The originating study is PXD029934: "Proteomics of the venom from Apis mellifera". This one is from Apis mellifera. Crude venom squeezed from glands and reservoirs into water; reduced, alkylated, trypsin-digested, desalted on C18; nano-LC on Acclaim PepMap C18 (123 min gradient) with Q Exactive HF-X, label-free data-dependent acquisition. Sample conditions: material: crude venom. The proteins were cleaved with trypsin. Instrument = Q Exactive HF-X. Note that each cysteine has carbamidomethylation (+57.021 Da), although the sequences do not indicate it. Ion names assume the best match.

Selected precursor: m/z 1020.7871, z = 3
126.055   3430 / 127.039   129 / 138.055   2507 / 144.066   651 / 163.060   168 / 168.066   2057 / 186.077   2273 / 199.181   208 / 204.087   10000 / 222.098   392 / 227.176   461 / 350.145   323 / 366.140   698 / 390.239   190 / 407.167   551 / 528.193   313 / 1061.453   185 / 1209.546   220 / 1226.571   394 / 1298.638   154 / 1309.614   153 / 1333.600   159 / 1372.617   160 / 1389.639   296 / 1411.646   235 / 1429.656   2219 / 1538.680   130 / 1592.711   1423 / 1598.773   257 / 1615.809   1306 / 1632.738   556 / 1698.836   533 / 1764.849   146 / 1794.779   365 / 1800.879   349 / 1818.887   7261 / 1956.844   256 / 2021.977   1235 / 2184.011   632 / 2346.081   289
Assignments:
mz,ion
1226.57,y11
1389.64,y12 +Y
227.18,b2 +II
390.24,b3 +Y
1298.64,b11
1209.55,y11-NH3
1372.62,y12-NH3
199.18,a2
138.06,oxonium HexNAc fragment
144.07,oxonium HexNAc fragment
168.07,oxonium HexNAc-2H2O
186.08,oxonium HexNAc-H2O
204.09,oxonium HexNAc
366.14,oxonium HexHexNAc
528.19,oxonium Hex2HexNAc
1615.81,Y0
1818.89,Y1
2021.98,Y2
2184.01,Y3
2346.08,Y4
Rank 1: IIYPGTLWCGHGNK plus an N-glycan near 1445 Da; its composition is open (confidence 0.90)